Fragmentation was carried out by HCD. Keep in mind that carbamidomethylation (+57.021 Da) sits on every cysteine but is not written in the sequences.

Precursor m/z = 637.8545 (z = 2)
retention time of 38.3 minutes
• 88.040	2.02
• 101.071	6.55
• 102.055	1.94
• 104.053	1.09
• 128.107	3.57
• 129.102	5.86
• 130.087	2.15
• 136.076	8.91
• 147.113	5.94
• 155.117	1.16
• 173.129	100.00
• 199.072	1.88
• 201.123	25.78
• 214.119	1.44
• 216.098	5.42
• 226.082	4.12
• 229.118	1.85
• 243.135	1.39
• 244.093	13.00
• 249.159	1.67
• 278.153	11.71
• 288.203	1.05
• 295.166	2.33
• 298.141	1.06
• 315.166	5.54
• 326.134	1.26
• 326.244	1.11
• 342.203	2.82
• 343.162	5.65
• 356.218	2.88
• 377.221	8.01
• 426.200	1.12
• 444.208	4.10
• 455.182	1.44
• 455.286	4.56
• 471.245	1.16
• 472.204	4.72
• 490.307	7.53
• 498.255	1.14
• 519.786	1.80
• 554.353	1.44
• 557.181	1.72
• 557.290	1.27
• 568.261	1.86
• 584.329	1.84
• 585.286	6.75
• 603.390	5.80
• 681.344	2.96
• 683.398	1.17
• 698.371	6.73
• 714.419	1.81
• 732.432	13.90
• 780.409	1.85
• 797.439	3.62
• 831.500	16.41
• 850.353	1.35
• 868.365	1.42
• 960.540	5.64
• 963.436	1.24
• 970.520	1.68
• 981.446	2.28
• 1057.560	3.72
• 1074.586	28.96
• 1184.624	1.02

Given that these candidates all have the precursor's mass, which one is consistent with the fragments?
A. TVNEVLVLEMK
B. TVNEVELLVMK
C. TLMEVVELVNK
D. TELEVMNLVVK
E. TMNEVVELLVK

B, peptide TVNEVELLVMK. The b and y ion matches total 9 for A, 12 for B, 1 for C, 1 for D and 1 for E.

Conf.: high, 99%
Ion assignments:
- 147.113: y1
- 278.153: y2
- 377.221: y3
- 490.307: y4
- 603.390: y5
- 732.432: y6
- 831.500: y7
- 960.540: y8
- 1074.586: y9
- 201.123: b2
- 315.166: b3
- 444.208: b4
- 129.102: y1-H2O
- 130.087: y1-NH3
- 714.419: y6-H2O
- 1057.560: y9-NH3
- 298.141: b3-NH3
- 426.200: b4-H2O
- 173.129: a2
- 214.119: VN internal
- 216.098: NE-CO internal
- 226.082: NE-H2O internal
- 229.118: EV internal
- 243.135: EL internal
- 244.093: NE internal
- 326.244: LLV internal
- 342.203: VEL internal
- 343.162: VNE internal
- 356.218: ELL internal
- 455.286: VELL internal
- 471.245: EVEL internal
- 472.204: NEVE internal
- 102.055: Imm-E
- 104.053: Imm-M